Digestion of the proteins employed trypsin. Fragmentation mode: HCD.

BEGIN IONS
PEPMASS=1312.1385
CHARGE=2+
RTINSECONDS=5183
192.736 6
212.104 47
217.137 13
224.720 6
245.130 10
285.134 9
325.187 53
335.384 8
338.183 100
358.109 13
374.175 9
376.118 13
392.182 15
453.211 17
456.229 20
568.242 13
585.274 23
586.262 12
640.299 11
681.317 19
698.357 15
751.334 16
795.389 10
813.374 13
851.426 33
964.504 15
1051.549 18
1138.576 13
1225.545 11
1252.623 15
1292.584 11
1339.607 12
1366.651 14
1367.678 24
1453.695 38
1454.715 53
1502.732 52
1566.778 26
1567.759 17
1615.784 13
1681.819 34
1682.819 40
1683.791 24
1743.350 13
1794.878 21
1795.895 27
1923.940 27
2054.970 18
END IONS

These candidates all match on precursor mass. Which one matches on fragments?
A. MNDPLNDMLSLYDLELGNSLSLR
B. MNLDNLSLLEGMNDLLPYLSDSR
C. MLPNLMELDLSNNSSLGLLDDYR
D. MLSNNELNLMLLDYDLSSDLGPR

The answer is C. b and y ions matched: 0 for A, 0 for B, 18 for C and 1 for D.

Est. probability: 99%
Fragment assignments: 338.18 y2, 325.19 int LPN, 212.10 int PN, 1682.82 y15 M+1, 1453.70 y13, 1681.82 y15, 851.43 y7, 1795.90 y16 M+1, 1923.94 y17, 1566.78 y14, 585.27 int PNLME, 1794.88 y16, 456.23 b4, 681.32 y5, 1051.55 y9, 2054.97 y18, 453.21 y3, 698.36 int PNLMEL, 1252.62 y11, 964.50 y8, 1366.65 y12, 1138.58 y10, 217.14 a2, 568.24 y4, 245.13 b2, 374.18 int LME